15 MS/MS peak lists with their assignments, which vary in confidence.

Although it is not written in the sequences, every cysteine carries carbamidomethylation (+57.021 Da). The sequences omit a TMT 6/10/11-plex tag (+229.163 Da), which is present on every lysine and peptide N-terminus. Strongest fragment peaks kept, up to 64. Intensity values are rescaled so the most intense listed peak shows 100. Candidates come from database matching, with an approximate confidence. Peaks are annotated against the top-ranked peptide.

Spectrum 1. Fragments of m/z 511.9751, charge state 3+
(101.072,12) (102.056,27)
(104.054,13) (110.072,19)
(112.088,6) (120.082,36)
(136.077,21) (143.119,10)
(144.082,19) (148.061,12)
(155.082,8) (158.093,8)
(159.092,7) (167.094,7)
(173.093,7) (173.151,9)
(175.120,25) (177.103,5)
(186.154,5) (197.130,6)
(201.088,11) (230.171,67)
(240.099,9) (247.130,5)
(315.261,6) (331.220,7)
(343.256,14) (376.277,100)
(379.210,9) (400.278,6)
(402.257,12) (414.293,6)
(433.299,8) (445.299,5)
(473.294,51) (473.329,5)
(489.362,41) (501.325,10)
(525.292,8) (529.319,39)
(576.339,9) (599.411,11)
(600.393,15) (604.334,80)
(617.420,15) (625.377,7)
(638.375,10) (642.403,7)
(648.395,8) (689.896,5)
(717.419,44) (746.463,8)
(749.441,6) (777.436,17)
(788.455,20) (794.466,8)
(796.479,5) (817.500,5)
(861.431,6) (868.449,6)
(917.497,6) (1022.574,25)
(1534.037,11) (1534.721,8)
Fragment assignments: 376.277 y1; 489.362 y2; 617.420 y3; 746.463 y4; 817.500 y5; 331.220 b1; 402.257 b2; 473.294 b3; 604.334 b4; 717.419 b5; 788.455 b6; 917.497 b7; 599.411 y3-H2O; 600.393 y3-NH3; 445.299 a3; 576.339 a4; 173.093 internal-AE-CO; 201.088 internal-AE; 101.072 immonium Q; 102.056 immonium E; 104.054 immonium M; 230.171 intact tag
First choice: TAAMLAEQLK
ID confidence: 55%
Other candidates: TAAMLAEQIK (40%)
Precursor neutral mass: 1532.903 Da

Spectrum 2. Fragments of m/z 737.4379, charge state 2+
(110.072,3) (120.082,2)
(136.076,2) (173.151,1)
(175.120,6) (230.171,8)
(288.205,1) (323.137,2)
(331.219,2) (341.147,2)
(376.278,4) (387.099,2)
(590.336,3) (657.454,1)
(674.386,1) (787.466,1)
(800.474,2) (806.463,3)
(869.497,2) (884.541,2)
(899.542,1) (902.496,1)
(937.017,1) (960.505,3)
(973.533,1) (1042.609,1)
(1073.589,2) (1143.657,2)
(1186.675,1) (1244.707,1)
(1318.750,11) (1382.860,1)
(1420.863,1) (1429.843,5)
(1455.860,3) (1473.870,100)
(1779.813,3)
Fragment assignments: 175.120 y1; 288.205 y2; 884.541 y7; 1042.609 y9; 1143.657 y10; 331.219 b1; 590.336 b4; 800.474 b6; 960.505 b7; 1073.589 b8; 1186.675 b9; 1473.870 precursor; 230.171 intact tag
First choice: TTGTPICLLIR
ID confidence: 90%
Formula: C62[13C]4H117N16[15N]O18S
Species: Cupriavidus necator
Precursor neutral mass: 1472.861 Da

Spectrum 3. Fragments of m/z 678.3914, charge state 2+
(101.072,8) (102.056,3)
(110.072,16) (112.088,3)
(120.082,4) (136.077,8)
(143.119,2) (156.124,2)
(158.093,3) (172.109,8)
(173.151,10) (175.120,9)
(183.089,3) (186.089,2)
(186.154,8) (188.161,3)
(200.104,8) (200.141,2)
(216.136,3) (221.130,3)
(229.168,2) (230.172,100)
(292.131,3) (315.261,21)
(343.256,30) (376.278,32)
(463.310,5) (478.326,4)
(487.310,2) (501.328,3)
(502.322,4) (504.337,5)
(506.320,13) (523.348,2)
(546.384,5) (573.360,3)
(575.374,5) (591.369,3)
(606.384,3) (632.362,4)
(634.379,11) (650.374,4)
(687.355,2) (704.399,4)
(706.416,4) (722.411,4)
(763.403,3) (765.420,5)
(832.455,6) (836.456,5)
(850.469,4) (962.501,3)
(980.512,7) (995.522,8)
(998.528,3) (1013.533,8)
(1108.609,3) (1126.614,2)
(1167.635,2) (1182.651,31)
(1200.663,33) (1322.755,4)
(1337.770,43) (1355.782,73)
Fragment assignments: 376.278 y1; 504.337 y2; 575.374 y3; 722.411 y4; 850.469 y5; 1013.533 y6; 343.256 b1; 506.320 b2; 634.379 b3; 980.512 b6; 487.310 y2-NH3; 704.399 y4-H2O; 763.403 b4-H2O; 962.501 b6-H2O; 315.261 a1; 478.326 a2; 606.384 a3; 1355.782 precursor; 101.072 immonium Q; 136.077 immonium Y; 230.172 intact tag
First choice: LYQM[+15.9949]AQK
ID confidence: 99%
Formula: C55[13C]8H104N12[15N]2O16S
Species: Cupriavidus necator
Precursor neutral mass: 1354.768 Da

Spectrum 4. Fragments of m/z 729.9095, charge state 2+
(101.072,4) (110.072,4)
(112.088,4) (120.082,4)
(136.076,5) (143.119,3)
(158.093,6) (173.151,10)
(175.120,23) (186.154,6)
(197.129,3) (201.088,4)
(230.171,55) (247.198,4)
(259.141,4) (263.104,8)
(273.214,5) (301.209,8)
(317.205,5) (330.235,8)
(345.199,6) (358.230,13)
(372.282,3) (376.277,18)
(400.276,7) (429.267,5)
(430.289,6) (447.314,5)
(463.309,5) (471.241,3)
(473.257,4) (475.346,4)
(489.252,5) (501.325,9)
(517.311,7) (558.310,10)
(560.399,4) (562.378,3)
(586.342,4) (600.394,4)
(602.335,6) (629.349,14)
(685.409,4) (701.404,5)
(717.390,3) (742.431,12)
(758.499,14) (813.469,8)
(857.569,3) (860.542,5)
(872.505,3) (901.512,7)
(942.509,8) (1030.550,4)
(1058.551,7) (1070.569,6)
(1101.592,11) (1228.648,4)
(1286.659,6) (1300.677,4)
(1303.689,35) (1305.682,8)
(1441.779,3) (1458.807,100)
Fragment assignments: 175.120 y1; 517.311 y4; 717.390 y6; 901.512 y8; 1030.550 y9; 1101.592 y10; 358.230 b1; 429.267 b2; 558.310 b3; 629.349 b4; 742.431 b5; 813.469 b6; 942.509 b7; 1070.569 b8; 158.093 y1-NH3; 259.141 y2-NH3; 330.235 a1; 1458.807 precursor; 101.072 immonium Q; 112.088 immonium R-NH3; 230.171 intact tag
First choice: QAEAIAEQLTR
ID confidence: 99%
Formula: C59[13C]4H108N17[15N]O21
Species: Cupriavidus necator
Precursor neutral mass: 1457.804 Da

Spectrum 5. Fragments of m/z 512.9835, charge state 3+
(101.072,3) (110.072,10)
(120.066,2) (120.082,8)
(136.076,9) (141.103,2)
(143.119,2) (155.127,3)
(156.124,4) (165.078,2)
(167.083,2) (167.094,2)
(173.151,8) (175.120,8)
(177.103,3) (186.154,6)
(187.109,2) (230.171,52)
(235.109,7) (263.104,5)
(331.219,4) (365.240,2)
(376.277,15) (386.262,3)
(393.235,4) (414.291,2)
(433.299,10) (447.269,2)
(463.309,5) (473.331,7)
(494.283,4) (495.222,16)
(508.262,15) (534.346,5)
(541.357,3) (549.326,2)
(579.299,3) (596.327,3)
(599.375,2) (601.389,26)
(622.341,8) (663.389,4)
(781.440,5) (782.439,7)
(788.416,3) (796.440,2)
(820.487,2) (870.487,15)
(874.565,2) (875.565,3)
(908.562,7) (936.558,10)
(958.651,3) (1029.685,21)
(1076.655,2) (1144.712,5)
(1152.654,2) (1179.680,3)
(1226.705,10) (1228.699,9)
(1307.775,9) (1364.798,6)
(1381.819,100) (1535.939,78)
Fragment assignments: 376.277 y1; 433.299 y2; 601.389 y4; 958.651 y5; 1029.685 y6; 1144.712 y7; 393.235 b1; 508.262 b2; 579.299 b3; 936.558 b4; 365.240 a1; 908.562 a4; 136.076 immonium Y; 230.171 intact tag
First choice: YDAKPAGK
ID confidence: 99%
Formula: C62[13C]12H120N13[15N]3O18
Species: Cupriavidus necator
Precursor neutral mass: 1535.929 Da

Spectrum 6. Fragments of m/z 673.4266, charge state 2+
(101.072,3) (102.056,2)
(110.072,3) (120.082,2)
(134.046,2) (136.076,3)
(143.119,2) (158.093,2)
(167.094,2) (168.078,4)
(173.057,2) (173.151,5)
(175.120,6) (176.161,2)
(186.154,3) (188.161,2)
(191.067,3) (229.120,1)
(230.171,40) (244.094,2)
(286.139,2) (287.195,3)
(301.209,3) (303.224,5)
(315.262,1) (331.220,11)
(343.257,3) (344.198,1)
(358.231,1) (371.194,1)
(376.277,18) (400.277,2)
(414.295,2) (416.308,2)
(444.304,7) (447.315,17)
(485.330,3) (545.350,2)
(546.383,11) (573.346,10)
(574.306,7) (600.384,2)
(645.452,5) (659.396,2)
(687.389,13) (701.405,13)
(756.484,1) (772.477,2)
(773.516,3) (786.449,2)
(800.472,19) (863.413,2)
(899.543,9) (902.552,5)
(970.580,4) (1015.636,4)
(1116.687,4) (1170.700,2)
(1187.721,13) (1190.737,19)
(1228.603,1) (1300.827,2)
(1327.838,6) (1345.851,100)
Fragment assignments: 376.277 y1; 447.315 y2; 546.383 y3; 645.452 y4; 773.516 y5; 902.552 y6; 1015.636 y7; 331.220 b1; 444.304 b2; 573.346 b3; 701.405 b4; 800.472 b5; 899.543 b6; 970.580 b7; 756.484 y5-NH3; 303.224 a1; 416.308 a2; 545.350 a3; 772.477 a5; 1345.851 precursor; 371.194 internal-LEQ; 101.072 immonium Q; 102.056 immonium E; 230.171 intact tag
First choice: TLEQVVAK
ID confidence: 99%
Formula: C55[13C]8H110N12[15N]2O17
Precursor neutral mass: 1344.839 Da

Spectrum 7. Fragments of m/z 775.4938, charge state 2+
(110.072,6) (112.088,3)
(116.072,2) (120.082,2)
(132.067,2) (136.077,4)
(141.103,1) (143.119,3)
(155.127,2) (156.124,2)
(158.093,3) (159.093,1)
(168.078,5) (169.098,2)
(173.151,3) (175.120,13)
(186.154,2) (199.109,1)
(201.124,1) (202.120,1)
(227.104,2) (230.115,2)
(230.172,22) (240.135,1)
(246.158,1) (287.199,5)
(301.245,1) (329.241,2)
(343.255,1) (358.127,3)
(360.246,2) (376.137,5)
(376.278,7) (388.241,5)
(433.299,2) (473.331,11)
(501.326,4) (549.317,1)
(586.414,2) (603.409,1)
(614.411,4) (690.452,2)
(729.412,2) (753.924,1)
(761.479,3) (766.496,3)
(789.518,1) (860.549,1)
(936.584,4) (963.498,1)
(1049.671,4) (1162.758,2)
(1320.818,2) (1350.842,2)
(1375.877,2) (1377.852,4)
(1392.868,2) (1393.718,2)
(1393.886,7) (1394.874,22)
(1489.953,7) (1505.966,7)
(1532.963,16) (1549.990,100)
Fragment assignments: 175.120 y1; 690.452 y4; 789.518 y5; 936.584 y6; 1049.671 y7; 1162.758 y8; 388.241 b2; 501.326 b3; 614.411 b4; 761.479 b5; 860.549 b6; 1375.877 b9; 158.093 y1-NH3; 360.246 a2; 473.331 a3; 586.414 a4; 766.496 precursor-H2O++; 1549.990 precursor; 112.088 immonium R-NH3; 120.082 immonium F; 230.172 intact tag
First choice: GTILFVGTKR
ID confidence: 99%
Formula: C66[13C]8H126N16[15N]2O17
Species: Cupriavidus necator
Precursor neutral mass: 1548.973 Da

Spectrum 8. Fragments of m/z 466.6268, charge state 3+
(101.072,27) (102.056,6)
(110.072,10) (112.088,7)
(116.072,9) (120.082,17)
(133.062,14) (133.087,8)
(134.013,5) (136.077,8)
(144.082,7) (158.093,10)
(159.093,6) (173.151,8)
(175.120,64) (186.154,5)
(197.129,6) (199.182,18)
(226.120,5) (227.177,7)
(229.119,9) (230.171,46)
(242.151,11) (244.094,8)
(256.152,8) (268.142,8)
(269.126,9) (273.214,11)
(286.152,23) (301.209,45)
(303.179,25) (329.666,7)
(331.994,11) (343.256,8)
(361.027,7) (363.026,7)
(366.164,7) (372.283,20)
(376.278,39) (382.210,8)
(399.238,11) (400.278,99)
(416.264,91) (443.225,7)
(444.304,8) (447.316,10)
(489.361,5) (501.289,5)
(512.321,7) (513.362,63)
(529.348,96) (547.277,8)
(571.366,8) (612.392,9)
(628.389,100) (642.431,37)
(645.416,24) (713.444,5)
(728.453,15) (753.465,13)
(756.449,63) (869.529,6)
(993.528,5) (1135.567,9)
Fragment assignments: 175.120 y1; 303.179 y2; 416.264 y3; 529.348 y4; 642.431 y5; 301.209 b1; 400.278 b2; 513.362 b3; 628.389 b4; 756.449 b5; 869.529 b6; 158.093 y1-NH3; 286.152 y2-NH3; 399.238 y3-NH3; 512.321 y4-NH3; 753.465 y6-NH3; 273.214 a1; 372.283 a2; 728.453 a5; 199.182 internal-LI-CO; 227.177 internal-LI; 229.119 internal-LD; 242.151 internal-QL; 244.094 internal-DQ; 101.072 immonium Q; 112.088 immonium R-NH3; 230.171 intact tag
First choice: AVLDQLILQR
ID confidence: 99%
Formula: C60[13C]4H113N16[15N]O17
Species: Cupriavidus necator
Precursor neutral mass: 1396.859 Da

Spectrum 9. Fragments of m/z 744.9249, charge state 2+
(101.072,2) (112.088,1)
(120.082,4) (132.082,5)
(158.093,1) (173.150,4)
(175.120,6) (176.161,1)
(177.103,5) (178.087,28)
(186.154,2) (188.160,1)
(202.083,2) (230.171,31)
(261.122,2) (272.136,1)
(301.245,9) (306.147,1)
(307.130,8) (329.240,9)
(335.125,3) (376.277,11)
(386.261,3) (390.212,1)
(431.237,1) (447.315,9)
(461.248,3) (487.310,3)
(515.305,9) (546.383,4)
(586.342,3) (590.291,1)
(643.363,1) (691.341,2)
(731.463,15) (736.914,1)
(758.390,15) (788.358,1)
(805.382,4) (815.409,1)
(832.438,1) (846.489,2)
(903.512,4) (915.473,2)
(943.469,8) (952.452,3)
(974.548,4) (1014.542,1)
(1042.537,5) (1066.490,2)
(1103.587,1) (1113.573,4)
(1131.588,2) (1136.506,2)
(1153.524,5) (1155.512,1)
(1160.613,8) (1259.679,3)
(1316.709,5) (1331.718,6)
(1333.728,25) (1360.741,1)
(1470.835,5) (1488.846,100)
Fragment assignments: 376.277 y1; 447.315 y2; 546.383 y3; 731.463 y5; 846.489 y6; 903.512 y7; 974.548 y8; 1103.587 y9; 1160.613 y10; 329.240 b1; 386.261 b2; 515.305 b3; 586.342 b4; 643.363 b5; 758.390 b6; 815.409 b7; 943.469 b8; 1042.537 b9; 1113.573 b10; 301.245 a1; 487.310 a3; 915.473 a8; 1014.542 a9; 1488.846 precursor; 101.072 immonium Q; 230.171 intact tag
First choice: VGEAGDGQVAK
ID confidence: 99%
Formula: C58[13C]8H111N15[15N]2O21
Species: Cupriavidus necator
Precursor neutral mass: 1487.835 Da

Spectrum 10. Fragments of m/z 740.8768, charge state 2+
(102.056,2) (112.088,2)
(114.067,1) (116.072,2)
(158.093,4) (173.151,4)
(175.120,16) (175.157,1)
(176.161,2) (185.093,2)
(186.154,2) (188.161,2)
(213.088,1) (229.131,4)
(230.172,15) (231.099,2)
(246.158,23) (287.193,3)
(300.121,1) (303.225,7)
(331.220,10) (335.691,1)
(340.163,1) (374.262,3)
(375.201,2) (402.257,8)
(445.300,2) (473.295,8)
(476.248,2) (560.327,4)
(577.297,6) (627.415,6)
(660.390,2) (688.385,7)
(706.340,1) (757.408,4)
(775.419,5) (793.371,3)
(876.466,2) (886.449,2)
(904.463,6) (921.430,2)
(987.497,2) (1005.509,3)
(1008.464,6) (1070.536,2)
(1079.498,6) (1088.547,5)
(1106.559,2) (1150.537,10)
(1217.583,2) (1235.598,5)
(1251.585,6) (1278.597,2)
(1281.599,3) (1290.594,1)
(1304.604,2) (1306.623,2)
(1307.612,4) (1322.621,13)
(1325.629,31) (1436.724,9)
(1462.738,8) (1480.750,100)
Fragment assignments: 175.120 y1; 246.158 y2; 375.201 y3; 476.248 y4; 577.297 y5; 706.340 y6; 793.371 y7; 921.430 y8; 1008.464 y9; 1079.498 y10; 1150.537 y11; 331.220 b1; 402.257 b2; 473.295 b3; 560.327 b4; 688.385 b5; 775.419 b6; 904.463 b7; 1005.509 b8; 1106.559 b9; 1235.598 b10; 158.093 y1-NH3; 229.131 y2-NH3; 757.408 b6-H2O; 886.449 b7-H2O; 987.497 b8-H2O; 1088.547 b9-H2O; 1217.583 b10-H2O; 303.225 a1; 374.262 a2; 445.300 a3; 660.390 a5; 876.466 a7; 1480.750 precursor; 213.088 internal-ET-H2O; 231.099 internal-ET; 102.056 immonium E; 112.088 immonium R-NH3; 230.172 intact tag
First choice: TAASQSETTEAR
ID confidence: 99%
Formula: C56[13C]4H102N17[15N]O25
Species: Cupriavidus necator
Precursor neutral mass: 1479.739 Da

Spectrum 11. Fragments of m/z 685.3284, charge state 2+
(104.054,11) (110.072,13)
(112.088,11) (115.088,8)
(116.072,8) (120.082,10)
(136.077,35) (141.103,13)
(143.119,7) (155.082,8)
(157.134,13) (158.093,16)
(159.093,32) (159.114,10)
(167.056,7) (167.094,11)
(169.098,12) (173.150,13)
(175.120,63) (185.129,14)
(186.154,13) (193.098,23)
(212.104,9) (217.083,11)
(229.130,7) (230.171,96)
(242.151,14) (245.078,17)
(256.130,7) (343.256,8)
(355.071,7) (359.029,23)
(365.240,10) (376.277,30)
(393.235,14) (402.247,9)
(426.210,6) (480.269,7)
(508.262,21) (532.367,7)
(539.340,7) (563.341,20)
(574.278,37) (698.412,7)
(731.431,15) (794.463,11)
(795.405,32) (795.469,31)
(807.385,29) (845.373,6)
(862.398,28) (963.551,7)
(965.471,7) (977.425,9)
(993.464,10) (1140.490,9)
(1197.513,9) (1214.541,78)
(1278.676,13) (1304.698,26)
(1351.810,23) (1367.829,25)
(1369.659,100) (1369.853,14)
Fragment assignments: 175.120 y1; 862.398 y7; 977.425 y8; 393.235 b1; 508.262 b2; 807.385 b5; 993.464 b6; 158.093 y1-NH3; 229.130 y2-NH3; 845.373 y7-NH3; 365.240 a1; 480.269 a2; 965.471 a6; 1369.659 precursor; 104.054 immonium M; 112.088 immonium R-NH3; 136.077 immonium Y; 159.093 immonium W; 230.171 intact tag
First choice: YDQGNWMAR
ID confidence: 99%
Formula: C57[13C]4H89N16[15N]O17S
Precursor neutral mass: 1368.642 Da

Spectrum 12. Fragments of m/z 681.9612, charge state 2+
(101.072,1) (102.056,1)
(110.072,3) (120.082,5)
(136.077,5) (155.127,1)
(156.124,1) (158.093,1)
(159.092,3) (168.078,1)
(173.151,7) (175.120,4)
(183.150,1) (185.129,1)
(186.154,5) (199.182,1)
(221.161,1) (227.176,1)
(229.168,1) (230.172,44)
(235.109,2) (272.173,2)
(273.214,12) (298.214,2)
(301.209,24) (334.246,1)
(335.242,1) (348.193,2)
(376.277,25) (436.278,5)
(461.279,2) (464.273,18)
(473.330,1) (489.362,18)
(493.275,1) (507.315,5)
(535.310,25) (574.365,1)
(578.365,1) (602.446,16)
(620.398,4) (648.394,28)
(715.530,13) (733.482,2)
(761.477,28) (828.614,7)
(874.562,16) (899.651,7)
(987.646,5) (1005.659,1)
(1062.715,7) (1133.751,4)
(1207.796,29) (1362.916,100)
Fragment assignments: 376.277 y1; 489.362 y2; 602.446 y3; 715.530 y4; 828.614 y5; 899.651 y6; 1062.715 y7; 301.209 b1; 464.273 b2; 535.310 b3; 648.394 b4; 761.477 b5; 874.562 b6; 987.646 b7; 273.214 a1; 436.278 a2; 507.315 a3; 620.398 a4; 733.482 a5; 1362.916 precursor; 185.129 internal-AL; 199.182 internal-LL-CO; 227.176 internal-LL; 235.109 internal-YA; 298.214 internal-ALL; 348.193 internal-YAL; 461.279 internal-YALL; 136.077 immonium Y; 230.172 intact tag
First choice: AYALLLLK
ID confidence: 99%
Formula: C61[13C]8H117N11[15N]2O14
Species: Cupriavidus necator
Precursor neutral mass: 1361.908 Da

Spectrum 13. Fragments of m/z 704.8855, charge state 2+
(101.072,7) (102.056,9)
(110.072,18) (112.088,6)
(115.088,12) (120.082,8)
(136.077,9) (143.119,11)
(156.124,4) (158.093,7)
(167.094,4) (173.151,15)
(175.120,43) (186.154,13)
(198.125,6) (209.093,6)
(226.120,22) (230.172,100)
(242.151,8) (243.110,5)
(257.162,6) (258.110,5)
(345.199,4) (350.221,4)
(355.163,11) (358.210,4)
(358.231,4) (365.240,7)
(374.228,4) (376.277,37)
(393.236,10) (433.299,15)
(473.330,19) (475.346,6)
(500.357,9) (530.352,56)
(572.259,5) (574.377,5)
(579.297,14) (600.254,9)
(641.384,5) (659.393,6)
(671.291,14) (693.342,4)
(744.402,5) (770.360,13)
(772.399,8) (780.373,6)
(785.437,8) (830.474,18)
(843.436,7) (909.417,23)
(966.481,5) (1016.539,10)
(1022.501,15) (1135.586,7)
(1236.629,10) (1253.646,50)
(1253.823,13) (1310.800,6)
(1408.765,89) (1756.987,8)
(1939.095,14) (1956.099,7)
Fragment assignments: 175.120 y1; 500.357 y4; 830.474 y7; 1016.539 y9; 393.236 b1; 579.297 b3; 693.342 b4; 780.373 b5; 909.417 b6; 1022.501 b7; 1135.586 b8; 158.093 y1-NH3; 257.162 y2-NH3; 365.240 a1; 1408.765 precursor; 102.056 immonium E; 112.088 immonium R-NH3; 136.077 immonium Y; 230.172 intact tag
First choice: YADNSELLVR
ID confidence: 99%
Formula: C59[13C]4H102N15[15N]O20
Species: Cupriavidus necator
Precursor neutral mass: 1407.756 Da

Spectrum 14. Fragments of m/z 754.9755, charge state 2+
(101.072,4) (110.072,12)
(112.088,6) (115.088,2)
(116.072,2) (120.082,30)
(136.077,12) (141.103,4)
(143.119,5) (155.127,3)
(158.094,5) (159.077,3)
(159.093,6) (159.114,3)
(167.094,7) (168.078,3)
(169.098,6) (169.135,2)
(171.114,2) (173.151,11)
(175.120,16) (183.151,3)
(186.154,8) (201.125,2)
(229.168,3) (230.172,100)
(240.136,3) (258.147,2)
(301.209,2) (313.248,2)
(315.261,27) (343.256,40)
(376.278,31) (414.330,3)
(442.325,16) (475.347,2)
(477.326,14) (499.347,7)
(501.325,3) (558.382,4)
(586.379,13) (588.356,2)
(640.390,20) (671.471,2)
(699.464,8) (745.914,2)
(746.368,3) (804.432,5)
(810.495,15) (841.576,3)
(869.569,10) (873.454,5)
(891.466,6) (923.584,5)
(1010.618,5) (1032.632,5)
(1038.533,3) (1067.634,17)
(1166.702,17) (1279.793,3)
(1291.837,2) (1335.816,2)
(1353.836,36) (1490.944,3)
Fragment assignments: 376.278 y1; 477.326 y2; 640.390 y3; 810.495 y5; 923.584 y6; 1010.618 y7; 1067.634 y8; 1166.702 y9; 343.256 b1; 442.325 b2; 499.347 b3; 586.379 b4; 699.464 b5; 869.569 b7; 1032.632 b8; 315.261 a1; 414.330 a2; 558.382 a4; 671.471 a5; 841.576 a7; 143.119 internal-LG-CO; 171.114 internal-LG; 201.125 internal-SL; 240.136 internal-GSL-H2O; 258.147 internal-GSL; 136.077 immonium Y; 230.172 intact tag
First choice: IVGSLGIYTK
ID confidence: 99%
Formula: C65[13C]8H123N13[15N]2O18
Species: Cupriavidus necator
Precursor neutral mass: 1507.936 Da

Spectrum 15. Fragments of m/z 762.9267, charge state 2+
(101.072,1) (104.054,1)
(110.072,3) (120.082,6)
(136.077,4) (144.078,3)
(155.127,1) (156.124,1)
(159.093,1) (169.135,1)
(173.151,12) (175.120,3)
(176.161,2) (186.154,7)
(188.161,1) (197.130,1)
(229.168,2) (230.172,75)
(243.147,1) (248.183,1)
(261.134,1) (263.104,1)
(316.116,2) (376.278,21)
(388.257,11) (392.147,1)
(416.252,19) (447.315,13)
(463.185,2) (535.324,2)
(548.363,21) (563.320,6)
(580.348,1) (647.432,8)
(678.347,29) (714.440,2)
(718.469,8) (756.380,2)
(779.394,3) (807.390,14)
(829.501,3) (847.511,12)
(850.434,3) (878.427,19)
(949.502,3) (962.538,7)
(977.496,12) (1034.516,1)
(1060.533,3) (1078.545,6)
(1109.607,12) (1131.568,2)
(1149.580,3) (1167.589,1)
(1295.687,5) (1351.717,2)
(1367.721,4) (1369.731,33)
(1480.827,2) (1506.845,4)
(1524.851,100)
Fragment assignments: 376.278 y1; 447.315 y2; 548.363 y3; 647.432 y4; 718.469 y5; 847.511 y6; 962.538 y7; 1109.607 y8; 416.252 b1; 563.320 b2; 678.347 b3; 807.390 b4; 878.427 b5; 977.496 b6; 1078.545 b7; 1149.580 b8; 829.501 y6-H2O; 1060.533 b7-H2O; 1131.568 b8-H2O; 388.257 a1; 535.324 a2; 779.394 a4; 850.434 a5; 949.502 a6; 1524.851 precursor; 263.104 internal-FD; 316.116 internal-DEA; 392.147 internal-FDE; 463.185 internal-FDEA; 120.082 immonium F; 159.093 immonium W; 230.172 intact tag
First choice: WFDEAVTAK
ID confidence: 99%
Formula: C66[13C]8H111N13[15N]2O19
Species: Cupriavidus necator
Precursor neutral mass: 1523.839 Da

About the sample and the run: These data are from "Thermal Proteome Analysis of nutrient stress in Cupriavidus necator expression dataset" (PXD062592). Species sampled: Cupriavidus necator H16. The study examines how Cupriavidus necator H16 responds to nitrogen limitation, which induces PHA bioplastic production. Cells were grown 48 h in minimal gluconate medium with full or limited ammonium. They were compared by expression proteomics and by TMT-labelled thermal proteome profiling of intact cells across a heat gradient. The digest was prepared with trypsin. Acquisition instrument: Q Exactive. Peaks come from MaxQuant's processed lists, in which most multiply charged fragments are given as 1+.